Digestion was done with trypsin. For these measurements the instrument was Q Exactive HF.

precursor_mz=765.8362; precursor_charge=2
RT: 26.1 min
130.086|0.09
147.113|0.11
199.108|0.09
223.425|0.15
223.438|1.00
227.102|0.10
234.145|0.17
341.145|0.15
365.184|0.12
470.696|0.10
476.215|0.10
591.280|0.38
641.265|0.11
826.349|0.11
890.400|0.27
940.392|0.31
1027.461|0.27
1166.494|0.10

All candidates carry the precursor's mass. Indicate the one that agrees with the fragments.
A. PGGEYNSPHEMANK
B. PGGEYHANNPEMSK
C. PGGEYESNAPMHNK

Result: B, PGGEYHANNPEMSK. Compare the matched b and y ions: 3 for A, 12 for B and 3 for C.

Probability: 99%
Peak identities: y1-NH3 = 130.086; y1 = 147.113; PE-CO internal = 199.108; PE internal = 227.102; y2 = 234.145; b4 = 341.145; y3 = 365.184; b9^2 = 470.696; y4-H2O = 476.215; y5 = 591.280; b6 = 641.265; b8 = 826.349; y8 = 890.400; b9 = 940.392; y9 = 1027.461; b11 = 1166.494